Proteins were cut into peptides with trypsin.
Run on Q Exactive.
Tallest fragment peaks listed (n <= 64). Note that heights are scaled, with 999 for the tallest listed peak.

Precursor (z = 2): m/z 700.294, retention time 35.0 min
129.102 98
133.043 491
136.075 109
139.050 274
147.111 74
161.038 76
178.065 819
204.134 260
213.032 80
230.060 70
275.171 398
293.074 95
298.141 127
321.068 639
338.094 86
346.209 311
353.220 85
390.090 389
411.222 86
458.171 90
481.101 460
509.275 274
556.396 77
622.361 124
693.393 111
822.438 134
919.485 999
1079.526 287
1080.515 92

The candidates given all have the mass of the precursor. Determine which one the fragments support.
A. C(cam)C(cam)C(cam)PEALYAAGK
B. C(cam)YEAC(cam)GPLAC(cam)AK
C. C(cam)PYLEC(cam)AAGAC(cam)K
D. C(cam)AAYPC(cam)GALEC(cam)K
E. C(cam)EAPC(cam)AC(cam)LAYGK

C(cam)C(cam)C(cam)PEALYAAGK, option A.

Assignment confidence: near certain, 99%
Labelled peaks: y(1) +K (147.111) | y(2) +G (204.134) | y(3) +A (275.171) | y(4) +A (346.209) | y(5) +Y (509.275) | y(6) +L (622.361) | y(7) +A (693.393) | y(8) +E (822.438) | y(9) +P (919.485) | y(10) +C(cam) (1079.526) | b(2) +C(cam)C(cam) (321.068) | b(3) +C(cam) (481.101) | y(1)-H2O (129.102) | a(1) (133.043) | a(2) (293.074) | int(PEA) (298.141) | int(PEAL) (411.222) | int(C(cam)PEA) (458.171) | imm. Y (136.075)